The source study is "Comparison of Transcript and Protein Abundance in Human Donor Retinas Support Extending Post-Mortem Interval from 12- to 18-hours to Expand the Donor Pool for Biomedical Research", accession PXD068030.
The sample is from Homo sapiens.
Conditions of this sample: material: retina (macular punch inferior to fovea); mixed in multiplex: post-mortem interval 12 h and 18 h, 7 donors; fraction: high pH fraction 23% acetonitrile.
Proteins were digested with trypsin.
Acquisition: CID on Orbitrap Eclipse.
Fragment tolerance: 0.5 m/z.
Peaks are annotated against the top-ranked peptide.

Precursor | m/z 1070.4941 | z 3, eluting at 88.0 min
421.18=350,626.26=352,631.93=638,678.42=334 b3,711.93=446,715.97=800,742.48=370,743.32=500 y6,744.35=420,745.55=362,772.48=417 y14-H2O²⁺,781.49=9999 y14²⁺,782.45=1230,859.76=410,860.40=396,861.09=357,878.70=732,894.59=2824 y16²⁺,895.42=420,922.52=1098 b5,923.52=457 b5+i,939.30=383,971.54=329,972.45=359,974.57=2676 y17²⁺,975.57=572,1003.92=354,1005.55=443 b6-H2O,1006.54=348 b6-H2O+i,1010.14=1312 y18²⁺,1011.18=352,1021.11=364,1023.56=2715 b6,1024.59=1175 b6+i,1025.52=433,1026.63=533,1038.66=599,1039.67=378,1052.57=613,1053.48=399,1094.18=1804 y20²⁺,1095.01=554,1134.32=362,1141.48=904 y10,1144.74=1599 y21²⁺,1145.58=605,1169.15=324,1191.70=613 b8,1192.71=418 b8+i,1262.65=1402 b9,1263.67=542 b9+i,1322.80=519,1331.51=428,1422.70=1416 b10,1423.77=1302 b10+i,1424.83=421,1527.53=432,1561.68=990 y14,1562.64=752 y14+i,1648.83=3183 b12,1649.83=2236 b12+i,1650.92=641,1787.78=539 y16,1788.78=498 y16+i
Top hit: (+304.21)-LMELMTPAAC(+57.02)PEPPPEAPTEDDHDEL
How sure: 90%
Modifications: a TMTpro tag on the N-terminus and carbamidomethylation on C10; Formula: C131[13C]7H214N30[15N]2O49S3; Theoretical neutral mass: 3208.4575 Da; Explained intensity: 71%; Backbone bonds with an ion: 9 of 25; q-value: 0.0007; Protein match: Glucosidase 2 subunit beta (PRKCSH, P14314); Order not fixed by the main ion series: L1-E3, L4-M5, P7-A8, P11-E12, P13-E16, A17-E20, D21-L26